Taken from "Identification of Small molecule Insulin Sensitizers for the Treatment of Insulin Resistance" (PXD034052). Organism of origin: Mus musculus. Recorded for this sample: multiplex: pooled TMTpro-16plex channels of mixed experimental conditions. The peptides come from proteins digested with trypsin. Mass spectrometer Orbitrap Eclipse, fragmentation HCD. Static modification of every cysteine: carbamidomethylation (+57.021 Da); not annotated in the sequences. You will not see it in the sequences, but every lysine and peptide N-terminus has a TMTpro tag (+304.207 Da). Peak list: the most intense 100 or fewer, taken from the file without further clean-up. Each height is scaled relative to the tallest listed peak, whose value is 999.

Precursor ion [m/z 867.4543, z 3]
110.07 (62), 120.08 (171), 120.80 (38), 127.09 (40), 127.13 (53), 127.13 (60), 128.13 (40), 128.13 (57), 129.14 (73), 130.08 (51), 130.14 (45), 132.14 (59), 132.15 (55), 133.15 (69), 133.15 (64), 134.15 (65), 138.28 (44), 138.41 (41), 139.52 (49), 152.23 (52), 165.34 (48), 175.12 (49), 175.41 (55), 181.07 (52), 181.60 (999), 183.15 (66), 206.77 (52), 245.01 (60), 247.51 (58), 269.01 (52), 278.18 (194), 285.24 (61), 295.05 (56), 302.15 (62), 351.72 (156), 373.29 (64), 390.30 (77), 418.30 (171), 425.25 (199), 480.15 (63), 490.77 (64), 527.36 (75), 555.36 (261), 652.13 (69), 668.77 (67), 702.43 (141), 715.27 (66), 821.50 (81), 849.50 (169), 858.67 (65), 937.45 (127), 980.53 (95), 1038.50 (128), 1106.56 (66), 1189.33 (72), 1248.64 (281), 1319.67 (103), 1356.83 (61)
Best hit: LHFFMPGFAPLTAQGSQQYR (confidence 99%)
Modifications: only the fixed ones | Chemical formula: C115[13C]7H179N29[15N]2O30S | Calculated monoisotopic mass: 2599.3330 Da | Error: +3.1 ppm | Intensity explained: 57% | Bonds covered: 10 of 19 | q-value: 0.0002 | From protein: Tubulin beta-1 chain (Tubb1, A2AQ07) | Taxon: Mus musculus | Observed mass: 2599.341 Da | Order taken from the database: P6-F8, P10-L11, A13-Y19
Fragment annotation:
- y(1), 175.12
- y(8), 937.45
- y(9), 1038.50
- y(11), 1248.64
- y(12), 1319.67
- b(1), 418.30
- b(2), 555.36
- b(2)^2, 278.18
- b(3), 702.43
- b(3)^2, 351.72
- b(4), 849.50
- b(4)^2, 425.25
- b(5), 980.53
- b(5)^2, 490.77
- a(1), 390.30
- a(2), 527.36
- a(4), 821.50
- int PGF, 302.15
- H immonium, 110.07
- F immonium, 120.08
- reporter, 127.13
- reporter, 127.13
- reporter, 128.13
- reporter, 128.13
- reporter, 129.14
- reporter, 130.14
- reporter, 132.14
- reporter, 132.15
- reporter, 133.15
- reporter, 133.15
- reporter, 134.15